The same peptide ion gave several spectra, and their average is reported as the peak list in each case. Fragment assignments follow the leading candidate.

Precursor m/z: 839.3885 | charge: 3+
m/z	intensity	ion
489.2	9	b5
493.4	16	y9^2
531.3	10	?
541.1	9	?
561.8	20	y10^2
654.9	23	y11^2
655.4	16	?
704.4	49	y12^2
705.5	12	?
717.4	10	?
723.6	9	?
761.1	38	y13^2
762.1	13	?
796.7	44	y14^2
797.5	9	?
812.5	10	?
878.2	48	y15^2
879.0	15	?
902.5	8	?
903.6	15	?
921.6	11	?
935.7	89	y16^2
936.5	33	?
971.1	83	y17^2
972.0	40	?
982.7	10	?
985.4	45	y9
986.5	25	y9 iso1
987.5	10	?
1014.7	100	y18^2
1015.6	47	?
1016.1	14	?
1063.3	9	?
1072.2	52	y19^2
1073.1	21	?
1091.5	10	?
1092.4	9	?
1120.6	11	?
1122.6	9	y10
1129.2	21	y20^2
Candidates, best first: {"SGDNDSADYALVWHPPVEM[Oxidation]LAGR": 0.99}
Modified residues: oxidation on M19 | Chemical formula: C109H162N30O37S | Theoretical neutral mass: 2515.1438 Da | Intensity explained: 65% | From protein: Glyoxylate/hydroxypyruvate reductase A (ghrA, P75913) | Residues: 33-55 | Organism: Escherichia coli | Residues whose order the peaks leave open: S1-D3, P15-R23

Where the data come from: The biological source of the sample is Escherichia coli. Fragmentation was done with CID. Fragment masses are of low resolution, good to about 0.5 m/z.